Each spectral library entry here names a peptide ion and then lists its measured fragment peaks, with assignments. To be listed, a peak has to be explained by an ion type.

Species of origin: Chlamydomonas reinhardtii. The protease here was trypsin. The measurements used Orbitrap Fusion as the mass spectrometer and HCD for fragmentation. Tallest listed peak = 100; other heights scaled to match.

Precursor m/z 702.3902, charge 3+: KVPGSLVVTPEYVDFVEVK
129.1021	40	y1-H2O
136.0756	42	immonium Y
228.1700	17	b2
246.1813	25	y2
355.1969	28	internal PGSL
432.2701	17	b9-H2O^2+
454.2652	36	internal PGSLV
553.3344	28	internal PGSLVV
582.3595	20	b6
604.2610	17	internal PEYVD
612.8104	100	y10^2+
621.3596	27	y5
681.4306	52	b7
736.3889	22	y6
780.4962	37	b8
881.5461	53	b9
930.4937	16	b17^2+
998.5203	43	y8
1224.6147	48	y10
Match probability: 99%

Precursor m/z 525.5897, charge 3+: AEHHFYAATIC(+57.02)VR
120.0807	74	immonium F
136.0755	54	immonium Y
175.1189	53	y1
393.1712	48	b6^2+
428.6902	47	b7^2+
434.2173	47	y3
547.3014	65	y4
622.2723	52	b5
648.3508	100	y5
719.3867	57	y6
Match probability: 99%

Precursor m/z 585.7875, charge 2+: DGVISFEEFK
120.0809	11	immonium F
129.1021	6	y1-H2O
130.0862	4	y1-NH3
147.1126	5	y1
173.0556	14	b2
244.1290	23	a3
254.1129	3	b3-H2O
259.0926	5	internal EE
272.1238	56	b3
277.1181	3	internal FE
294.1808	23	y2
364.1497	6	internal SFE
405.2129	10	y3-H2O
406.1609	6	internal FEE
423.2237	7	y3
450.2291	3	y7^2+
477.2340	3	internal ISFE
493.1920	11	internal SFEE
499.7632	3	y8^2+
552.2660	6	y4
699.3352	24	y5
786.3668	93	y6
899.4509	100	y7
Match probability: 99%